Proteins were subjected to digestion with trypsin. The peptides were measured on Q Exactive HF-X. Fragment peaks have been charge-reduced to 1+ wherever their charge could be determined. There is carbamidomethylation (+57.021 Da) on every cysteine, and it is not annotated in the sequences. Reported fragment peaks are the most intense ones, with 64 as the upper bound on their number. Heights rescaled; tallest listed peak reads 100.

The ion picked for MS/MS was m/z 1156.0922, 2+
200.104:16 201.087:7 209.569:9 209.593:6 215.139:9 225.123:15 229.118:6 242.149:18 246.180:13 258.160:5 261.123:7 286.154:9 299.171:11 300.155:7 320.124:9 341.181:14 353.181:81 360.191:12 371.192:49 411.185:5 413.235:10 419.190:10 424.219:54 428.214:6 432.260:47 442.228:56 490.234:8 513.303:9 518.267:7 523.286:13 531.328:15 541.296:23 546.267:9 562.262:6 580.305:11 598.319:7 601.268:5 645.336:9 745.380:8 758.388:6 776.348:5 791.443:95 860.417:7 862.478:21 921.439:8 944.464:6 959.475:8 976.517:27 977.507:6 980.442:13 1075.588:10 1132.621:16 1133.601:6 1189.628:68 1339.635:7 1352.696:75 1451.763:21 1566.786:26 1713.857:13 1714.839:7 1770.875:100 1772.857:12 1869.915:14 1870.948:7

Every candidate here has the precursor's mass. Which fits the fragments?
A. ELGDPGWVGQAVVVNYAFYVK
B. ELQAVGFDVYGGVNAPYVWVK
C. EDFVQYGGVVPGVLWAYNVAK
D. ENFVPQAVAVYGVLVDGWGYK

B (ELQAVGFDVYGGVNAPYVWVK). Counting the matched b and y ions gives 2 for A, 21 for B, 0 for C and 1 for D.

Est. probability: 99%
Assignments:
200.104 internal QA
215.139 a2
225.123 b2-18
242.149 internal LQ
246.180 y2
258.160 internal VW-28
261.123 internal PY
286.154 internal VW
299.171 internal QAV
320.124 internal GFD
353.181 b3-18
360.191 internal PYV
371.192 b3
419.190 internal VGFD
424.219 b4-18
432.260 y3
442.228 b4
513.303 a5
523.286 b5-18
531.328 y4
541.296 b5
546.267 internal PYVW
580.305 b6-18
598.319 b6
645.336 internal PYVWV
745.380 b7
791.443 y6
860.417 b8
862.478 y7
959.475 b9
976.517 y8
1075.588 y9
1132.621 y10
1189.628 y11
1352.696 y12
1451.763 y13
1566.786 y14
1713.857 y15
1770.875 y16